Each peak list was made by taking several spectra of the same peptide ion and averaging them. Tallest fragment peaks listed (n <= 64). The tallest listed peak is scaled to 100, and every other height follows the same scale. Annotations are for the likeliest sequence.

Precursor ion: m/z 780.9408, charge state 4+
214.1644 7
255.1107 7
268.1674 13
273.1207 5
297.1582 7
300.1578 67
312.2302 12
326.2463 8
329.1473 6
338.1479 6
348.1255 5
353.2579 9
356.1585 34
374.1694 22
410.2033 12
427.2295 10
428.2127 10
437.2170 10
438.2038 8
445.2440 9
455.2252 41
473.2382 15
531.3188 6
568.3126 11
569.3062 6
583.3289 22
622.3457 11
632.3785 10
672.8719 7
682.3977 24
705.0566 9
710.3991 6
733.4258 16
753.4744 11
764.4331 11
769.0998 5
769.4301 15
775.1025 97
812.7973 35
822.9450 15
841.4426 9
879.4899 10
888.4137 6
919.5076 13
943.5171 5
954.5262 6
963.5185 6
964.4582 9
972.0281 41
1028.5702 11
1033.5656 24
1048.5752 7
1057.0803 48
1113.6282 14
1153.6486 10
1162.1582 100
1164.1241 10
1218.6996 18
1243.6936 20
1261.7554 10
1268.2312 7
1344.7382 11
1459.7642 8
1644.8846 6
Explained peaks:
m/z 632.3785: y5
m/z 733.4258: y6 +T
m/z 919.5076: y7 +W
m/z 1243.6936: y10 +PIN
m/z 622.3457: y10^2+
m/z 1344.7382: y11 +T
m/z 672.8719: y11^2+
m/z 1459.7642: y12 +D
m/z 1644.8846: y14 +GK
m/z 822.9450: y14^2+
m/z 879.4899: y15^2+ +L
m/z 943.5171: y16^2+ +Q
m/z 972.0281: y17^2+ +G
m/z 1028.5702: y18^2+ +I
m/z 1057.0803: y19^2+ +G
m/z 705.0566: y19^3+
m/z 1113.6282: y20^2+ +I
m/z 1162.1582: y21^2+ +P
m/z 775.1025: y21^3+
m/z 1218.6996: y22^2+ +L
m/z 812.7973: y22^3+
m/z 1268.2312: y23^2+ +V
m/z 273.1207: b3 +GTN
m/z 374.1694: b4 +T
m/z 473.2382: b5 +V
m/z 963.5185: y17-17^2+
m/z 255.1107: b3-18
m/z 356.1585: b4-18
m/z 455.2252: b5-18
m/z 568.3126: b6-18
m/z 445.2440: a5
m/z 268.1674: internal-PIG
m/z 312.2302: internal-VIV
m/z 326.2463: internal-IVL
m/z 569.3062: b6-18 M+1
First choice: GTNTVIVLPIGIGQLGKDTPINWTTKVER
Confidence in the match: very strong
Theoretical neutral mass: 3119.7343 Da
Explained intensity: 67%
Bond coverage: 19 of 28
Source protein: Probable L,D-transpeptidase YbiS (ybiS, P0AAX8)
Order not fixed by the main ion series: G1-N3, G16-K17, P20-N22, T25-R29

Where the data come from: Source organism: Escherichia coli. Fragmentation: HCD.